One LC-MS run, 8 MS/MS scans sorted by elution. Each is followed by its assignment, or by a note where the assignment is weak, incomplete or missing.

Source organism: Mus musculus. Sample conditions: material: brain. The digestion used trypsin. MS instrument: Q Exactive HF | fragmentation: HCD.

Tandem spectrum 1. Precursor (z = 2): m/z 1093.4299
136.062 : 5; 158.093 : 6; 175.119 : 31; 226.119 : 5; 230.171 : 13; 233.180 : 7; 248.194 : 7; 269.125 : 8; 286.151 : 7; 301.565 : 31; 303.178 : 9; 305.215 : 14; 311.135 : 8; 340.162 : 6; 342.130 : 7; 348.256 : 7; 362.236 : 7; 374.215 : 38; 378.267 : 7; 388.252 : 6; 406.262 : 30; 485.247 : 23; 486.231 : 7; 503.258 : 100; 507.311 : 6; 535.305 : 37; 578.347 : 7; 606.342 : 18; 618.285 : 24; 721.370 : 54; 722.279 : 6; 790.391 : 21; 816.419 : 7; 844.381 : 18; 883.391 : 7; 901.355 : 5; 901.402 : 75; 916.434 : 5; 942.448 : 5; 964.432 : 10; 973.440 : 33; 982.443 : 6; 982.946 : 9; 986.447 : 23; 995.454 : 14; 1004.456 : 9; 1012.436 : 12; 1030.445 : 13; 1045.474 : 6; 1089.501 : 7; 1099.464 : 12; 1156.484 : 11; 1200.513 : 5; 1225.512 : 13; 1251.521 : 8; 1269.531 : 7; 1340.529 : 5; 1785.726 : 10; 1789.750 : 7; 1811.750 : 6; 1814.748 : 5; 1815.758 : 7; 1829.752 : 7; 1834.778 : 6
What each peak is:
* 175.12 = y(1)
* 303.18 = y(2)
* 374.22 = y(3)
* 503.26 = y(4)
* 618.29 = y(5)
* 844.38 = y(7)
* 901.40 = y(8)
* 1030.45 = y(9)
* 406.26 = b(1)
* 535.31 = b(2)
* 606.34 = b(3)
* 721.37 = b(4)
* 158.09 = y(1)-NH3
* 286.15 = y(2)-NH3
* 485.25 = y(4)-H2O
* 486.23 = y(4)-NH3
* 883.39 = y(8)-H2O
* 1012.44 = y(9)-H2O
* 1099.46 = y(10)-H3PO4
* 1200.51 = y(11)-H3PO4
* 790.39 = b(5)-H3PO4
* 378.27 = a(1)
* 507.31 = a(2)
* 578.35 = a(3)
* 342.13 = int PED
* 305.22 = whole tag
Top hit: (+304.21)-TEADS(+79.97)TS(+79.97)EGPEDEAQR - highly likely, 95%
Mass error: +1.4 ppm | Organism: Mus musculus | Neutral mass: 2184.845 Da

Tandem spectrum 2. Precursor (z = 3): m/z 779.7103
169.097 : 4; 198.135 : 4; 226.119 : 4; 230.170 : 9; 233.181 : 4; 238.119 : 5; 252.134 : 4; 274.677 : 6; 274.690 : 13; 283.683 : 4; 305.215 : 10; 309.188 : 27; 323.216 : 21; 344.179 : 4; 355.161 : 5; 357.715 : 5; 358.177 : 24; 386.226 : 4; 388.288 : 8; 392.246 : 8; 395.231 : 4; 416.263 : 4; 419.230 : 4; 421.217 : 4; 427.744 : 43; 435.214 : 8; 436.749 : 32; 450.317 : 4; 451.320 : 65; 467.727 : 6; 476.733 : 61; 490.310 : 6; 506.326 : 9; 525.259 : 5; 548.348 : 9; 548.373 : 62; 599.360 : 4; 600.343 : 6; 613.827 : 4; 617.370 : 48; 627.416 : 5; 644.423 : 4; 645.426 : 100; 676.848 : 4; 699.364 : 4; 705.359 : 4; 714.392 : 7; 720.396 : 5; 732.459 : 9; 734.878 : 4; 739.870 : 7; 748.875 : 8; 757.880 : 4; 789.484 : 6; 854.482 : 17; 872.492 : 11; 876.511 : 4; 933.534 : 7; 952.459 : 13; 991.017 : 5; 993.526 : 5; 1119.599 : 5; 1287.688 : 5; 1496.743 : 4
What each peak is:
* 451.32 = y(1)
* 548.37 = y(2)
* 274.69 = y(2)²⁺
* 645.43 = y(3)
* 323.22 = y(3)²⁺
* 732.46 = y(4)
* 789.48 = y(5)
* 876.51 = y(6)
* 933.53 = y(7)
* 1119.60 = y(9)
* 1287.69 = y(11)
* 392.25 = b(1)
* 548.35 = b(2)
* 274.68 = b(2)²⁺
* 358.18 = b(3)²⁺
* 435.21 = b(5)²⁺
* 627.42 = y(3)-H2O
* 617.37 = b(3)-H3PO4
* 309.19 = b(3)-H3PO4²⁺
* 357.72 = b(4)-H3PO4²⁺
* 386.23 = b(5)-H3PO4²⁺
* 952.46 = b(6)-H3PO4
* 476.73 = b(6)-H3PO4²⁺
* 525.26 = b(7)-H3PO4²⁺
* 169.10 = int PA
* 226.12 = int PAG
* 355.16 = int PAGE
* 305.22 = whole tag
Top hit: (+304.21)-SRS(+79.97)PGT(+79.97)PAGEGSGSPPK(+304.21) - almost certain, 99%
Mass error: +1.3 ppm | Organism: Mus musculus | Neutral mass: 2336.109 Da

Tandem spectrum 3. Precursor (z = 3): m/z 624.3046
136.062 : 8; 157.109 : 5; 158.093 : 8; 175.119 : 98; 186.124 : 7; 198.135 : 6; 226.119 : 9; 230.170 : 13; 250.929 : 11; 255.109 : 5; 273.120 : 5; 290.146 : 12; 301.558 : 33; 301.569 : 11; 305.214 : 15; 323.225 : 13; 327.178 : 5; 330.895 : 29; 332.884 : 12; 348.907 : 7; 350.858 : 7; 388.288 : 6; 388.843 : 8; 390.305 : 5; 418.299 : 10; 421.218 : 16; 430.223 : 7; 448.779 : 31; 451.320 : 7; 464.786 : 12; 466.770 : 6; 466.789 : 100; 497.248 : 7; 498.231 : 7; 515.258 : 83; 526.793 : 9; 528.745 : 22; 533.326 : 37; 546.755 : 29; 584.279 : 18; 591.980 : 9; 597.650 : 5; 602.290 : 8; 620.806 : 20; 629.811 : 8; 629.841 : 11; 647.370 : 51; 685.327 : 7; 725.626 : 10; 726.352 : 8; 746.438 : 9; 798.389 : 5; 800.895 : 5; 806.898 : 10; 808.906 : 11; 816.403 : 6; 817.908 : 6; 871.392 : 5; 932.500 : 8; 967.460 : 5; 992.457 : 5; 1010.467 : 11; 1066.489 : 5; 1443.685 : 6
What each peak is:
* 175.12 = y(1)
* 290.15 = y(2)
* 515.26 = y(4)
* 418.30 = b(1)
* 533.33 = b(2)
* 647.37 = b(3)
* 746.44 = b(4)
* 932.50 = b(6)
* 157.11 = y(1)-H2O
* 158.09 = y(1)-NH3
* 273.12 = y(2)-NH3
* 497.25 = y(4)-H2O
* 498.23 = y(4)-NH3
* 584.28 = y(5)-H3PO4
* 421.22 = y(7)-H3PO4²⁺
* 620.81 = y(11)-H3PO4²⁺
* 629.84 = b(9)-H3PO4²⁺
* 390.31 = a(1)
* 226.12 = int PQ
* 305.21 = whole tag
Top hit: (+304.21)-LDNVGETRS(+79.97)PQDR - highly likely, 90% / (+304.21)-LDNVGET(+79.97)RSPQDR - less likely, 5%
Mass error: +0.7 ppm | Organism: Mus musculus | Neutral mass: 1869.892 Da

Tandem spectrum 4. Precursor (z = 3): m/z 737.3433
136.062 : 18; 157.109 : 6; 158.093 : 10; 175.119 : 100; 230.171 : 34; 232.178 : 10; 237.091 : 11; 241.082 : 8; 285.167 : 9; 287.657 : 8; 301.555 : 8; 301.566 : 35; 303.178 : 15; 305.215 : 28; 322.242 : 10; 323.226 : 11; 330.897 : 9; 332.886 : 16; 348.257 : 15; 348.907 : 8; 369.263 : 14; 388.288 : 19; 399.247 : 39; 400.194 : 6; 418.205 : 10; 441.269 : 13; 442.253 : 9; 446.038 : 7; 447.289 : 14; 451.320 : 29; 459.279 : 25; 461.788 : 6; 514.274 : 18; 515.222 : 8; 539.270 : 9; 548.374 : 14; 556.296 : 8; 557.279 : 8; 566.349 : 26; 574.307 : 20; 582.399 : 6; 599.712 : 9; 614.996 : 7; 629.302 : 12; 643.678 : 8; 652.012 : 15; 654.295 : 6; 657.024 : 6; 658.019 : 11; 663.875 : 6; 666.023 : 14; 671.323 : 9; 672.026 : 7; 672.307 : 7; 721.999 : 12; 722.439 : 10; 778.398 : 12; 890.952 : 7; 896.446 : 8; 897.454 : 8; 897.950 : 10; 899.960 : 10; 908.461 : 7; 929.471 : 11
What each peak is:
* 175.12 = y(1)
* 459.28 = y(4)
* 574.31 = y(5)
* 287.66 = y(5)²⁺
* 369.26 = b(1)²⁺
* 157.11 = y(1)-H2O
* 158.09 = y(1)-NH3
* 441.27 = y(4)-H2O
* 442.25 = y(4)-NH3
* 556.30 = y(5)-H2O
* 557.28 = y(5)-NH3
* 671.32 = y(6)-H2O
* 672.31 = y(6)-NH3
* 447.29 = b(3)-H3PO4²⁺
* 285.17 = int AGR
* 400.19 = int DAGR
* 305.22 = whole tag
Top hit: (+304.21)-K(+304.21)SS(+79.97)TS(+79.97)FDDDAGRR - less likely, 30% / (+304.21)-K(+304.21)S(+79.97)STS(+79.97)FDDDAGRR - less likely, 20% / (+304.21)-K(+304.21)SS(+79.97)T(+79.97)SFDDDAGRR - less likely, 20% / (+304.21)-K(+304.21)S(+79.97)ST(+79.97)SFDDDAGRR - less likely, 10%
Organism: Mus musculus | Neutral mass: 2209.008 Da

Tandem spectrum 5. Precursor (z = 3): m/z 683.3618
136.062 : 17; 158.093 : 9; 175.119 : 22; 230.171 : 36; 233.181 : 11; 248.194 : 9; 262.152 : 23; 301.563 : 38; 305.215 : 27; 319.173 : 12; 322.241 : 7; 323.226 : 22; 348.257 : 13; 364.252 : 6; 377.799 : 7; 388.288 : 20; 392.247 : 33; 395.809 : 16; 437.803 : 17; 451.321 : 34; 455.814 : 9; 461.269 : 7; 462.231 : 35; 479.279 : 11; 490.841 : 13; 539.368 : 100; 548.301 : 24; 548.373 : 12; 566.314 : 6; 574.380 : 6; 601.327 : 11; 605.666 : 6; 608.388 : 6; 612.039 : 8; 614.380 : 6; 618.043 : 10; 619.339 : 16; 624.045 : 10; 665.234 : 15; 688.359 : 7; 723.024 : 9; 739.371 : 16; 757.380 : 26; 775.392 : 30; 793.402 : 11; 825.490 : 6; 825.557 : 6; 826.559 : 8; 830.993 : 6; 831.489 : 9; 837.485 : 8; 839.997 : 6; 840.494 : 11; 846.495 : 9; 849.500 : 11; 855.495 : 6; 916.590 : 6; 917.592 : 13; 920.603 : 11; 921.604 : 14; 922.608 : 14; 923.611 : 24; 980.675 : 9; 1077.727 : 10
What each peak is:
* 451.32 = y(1)
* 980.68 = y(3)
* 490.84 = y(3)²⁺
* 1077.73 = y(4)
* 539.37 = y(4)²⁺
* 392.25 = b(1)
* 479.28 = b(2)
* 566.31 = b(3)
* 461.27 = b(2)-H2O
* 548.30 = b(3)-H2O
* 619.34 = b(4)-H2O
* 364.25 = a(1)
* 305.22 = whole tag
Top hit: (+304.21)-SSSAS(+79.97)S(+79.97)PPK(+304.21)K(+304.21) - more likely than not, 75% / (+304.21)-SSS(+79.97)ASS(+79.97)PPK(+304.21)K(+304.21) - less likely, 20%
Organism: Mus musculus | Neutral mass: 2047.064 Da

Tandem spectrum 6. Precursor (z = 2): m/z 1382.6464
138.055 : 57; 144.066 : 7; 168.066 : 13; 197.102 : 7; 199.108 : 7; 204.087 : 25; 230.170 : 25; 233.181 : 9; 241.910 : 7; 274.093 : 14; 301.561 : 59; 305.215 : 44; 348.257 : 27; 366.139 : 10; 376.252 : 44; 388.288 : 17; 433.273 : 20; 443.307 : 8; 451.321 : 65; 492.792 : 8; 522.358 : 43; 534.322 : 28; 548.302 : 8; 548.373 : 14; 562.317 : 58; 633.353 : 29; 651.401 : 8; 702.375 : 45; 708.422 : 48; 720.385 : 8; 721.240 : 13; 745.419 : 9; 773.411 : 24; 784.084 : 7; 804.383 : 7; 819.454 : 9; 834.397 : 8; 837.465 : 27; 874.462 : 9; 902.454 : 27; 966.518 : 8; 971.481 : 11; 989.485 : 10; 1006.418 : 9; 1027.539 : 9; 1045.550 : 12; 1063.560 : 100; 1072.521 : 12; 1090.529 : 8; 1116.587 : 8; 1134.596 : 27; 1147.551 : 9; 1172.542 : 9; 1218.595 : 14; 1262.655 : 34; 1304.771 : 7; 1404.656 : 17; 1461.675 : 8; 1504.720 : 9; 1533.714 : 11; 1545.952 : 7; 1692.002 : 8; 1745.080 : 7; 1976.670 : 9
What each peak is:
* 451.32 = y(1)
* 522.36 = y(2)
* 651.40 = y(3)
* 708.42 = y(4)
* 837.47 = y(5)
* 1063.56 = y(7)
* 1134.60 = y(8)
* 1262.66 = y(10)
* 376.25 = b(1)
* 433.27 = b(2)
* 562.32 = b(3)
* 633.35 = b(4)
* 819.45 = y(5)-H2O
* 1045.55 = y(7)-H2O
* 1116.59 = y(8)-H2O
* 702.38 = b(5)-H3PO4
* 773.41 = b(6)-H3PO4
* 902.45 = b(7)-H3PO4
* 989.49 = b(8)-H3PO4
* 1090.53 = b(9)-H3PO4
* 1147.55 = b(10)-H3PO4
* 1218.60 = b(11)-H3PO4
* 1404.66 = b(13)-H3PO4
* 1461.68 = b(14)-H3PO4
* 348.26 = a(1)
* 534.32 = a(3)
* 305.22 = whole tag
Top hit: (+304.21)-AGEAS(+79.97)AESTGAADGAAPEEGEAK(+304.21) - about even, 60% / (+304.21)-AGEASAES(+79.97)TGAADGAAPEEGEAK(+304.21) - less likely, 30% / (+304.21)-AGEASAEST(+79.97)GAADGAAPEEGEAK(+304.21) - less likely, 5%
Organism: Mus musculus | Neutral mass: 2763.278 Da

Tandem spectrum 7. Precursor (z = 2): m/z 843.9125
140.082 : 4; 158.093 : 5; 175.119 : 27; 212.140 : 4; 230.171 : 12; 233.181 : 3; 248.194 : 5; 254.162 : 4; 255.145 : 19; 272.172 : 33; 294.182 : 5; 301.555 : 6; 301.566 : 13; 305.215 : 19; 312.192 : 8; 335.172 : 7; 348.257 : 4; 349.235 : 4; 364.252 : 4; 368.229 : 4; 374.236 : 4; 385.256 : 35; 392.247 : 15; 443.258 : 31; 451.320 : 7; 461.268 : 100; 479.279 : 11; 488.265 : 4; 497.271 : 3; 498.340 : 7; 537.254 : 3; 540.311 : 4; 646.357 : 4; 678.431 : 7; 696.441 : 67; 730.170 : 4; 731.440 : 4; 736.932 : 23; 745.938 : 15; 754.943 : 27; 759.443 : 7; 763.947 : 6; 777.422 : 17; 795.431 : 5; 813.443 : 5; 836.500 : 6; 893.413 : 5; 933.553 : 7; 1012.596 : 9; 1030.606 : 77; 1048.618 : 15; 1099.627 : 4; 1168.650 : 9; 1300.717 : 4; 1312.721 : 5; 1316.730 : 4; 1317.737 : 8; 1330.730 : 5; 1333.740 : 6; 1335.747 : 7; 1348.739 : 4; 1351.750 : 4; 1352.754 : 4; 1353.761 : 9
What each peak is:
* 175.12 = y(1)
* 272.17 = y(2)
* 385.26 = y(3)
* 498.34 = y(4)
* 696.44 = y(6)
* 392.25 = b(1)
* 158.09 = y(1)-NH3
* 254.16 = y(2)-H2O
* 255.15 = y(2)-NH3
* 368.23 = y(3)-NH3
* 678.43 = y(6)-H2O
* 836.50 = y(8)-H3PO4
* 933.55 = y(9)-H3PO4
* 1030.61 = y(10)-H3PO4
* 461.27 = b(2)-H3PO4
* 893.41 = b(6)-H3PO4
* 364.25 = a(1)
* 294.18 = int PTI-H2O
* 312.19 = int PTI
* 305.22 = whole tag
Top hit: (+304.21)-SS(+79.97)PPAS(+79.97)PTIIPR - almost certain, 98%
Mass error: -0.7 ppm | Organism: Mus musculus | Neutral mass: 1685.810 Da

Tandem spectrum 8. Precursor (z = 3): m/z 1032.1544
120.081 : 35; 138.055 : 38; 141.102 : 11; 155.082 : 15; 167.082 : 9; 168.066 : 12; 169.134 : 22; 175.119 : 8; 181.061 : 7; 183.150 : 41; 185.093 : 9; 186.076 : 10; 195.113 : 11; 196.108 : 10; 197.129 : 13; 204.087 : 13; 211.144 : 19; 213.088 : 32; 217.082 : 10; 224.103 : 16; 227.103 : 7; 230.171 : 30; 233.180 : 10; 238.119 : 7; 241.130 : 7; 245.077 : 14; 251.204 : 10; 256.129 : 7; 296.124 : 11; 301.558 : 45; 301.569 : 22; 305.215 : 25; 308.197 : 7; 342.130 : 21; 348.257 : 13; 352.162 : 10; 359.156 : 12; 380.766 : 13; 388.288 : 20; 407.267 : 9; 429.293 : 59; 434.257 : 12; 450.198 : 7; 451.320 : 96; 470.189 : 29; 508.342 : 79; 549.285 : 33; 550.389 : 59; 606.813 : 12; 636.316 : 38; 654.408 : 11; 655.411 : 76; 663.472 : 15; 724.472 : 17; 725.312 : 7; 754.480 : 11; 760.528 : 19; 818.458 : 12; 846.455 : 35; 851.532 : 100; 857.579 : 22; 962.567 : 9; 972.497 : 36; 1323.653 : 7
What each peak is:
* 451.32 = y(1)
* 508.34 = y(2)
* 655.41 = y(3)
* 754.48 = y(4)
* 851.53 = y(5)
* 434.26 = b(1)
* 549.29 = b(2)
* 636.32 = b(3)
* 846.46 = b(5)
* 962.57 = y(6)-NH3
* 972.50 = b(7)-H3PO4
* 818.46 = a(5)
* 342.13 = int PDE
* 470.19 = int PDEQ
* 120.08 = imm. F
* 305.22 = whole tag
Top hit: (+304.21)-EDSPLGS(+79.97)PGSQPGT(+79.97)PDEQPVFGK(+304.21) - about even, 60% / (+304.21)-EDSPLGS(+79.97)PGS(+79.97)QPGTPDEQPVFGK(+304.21) - less likely, 25%
Organism: Mus musculus | Neutral mass: 3093.441 Da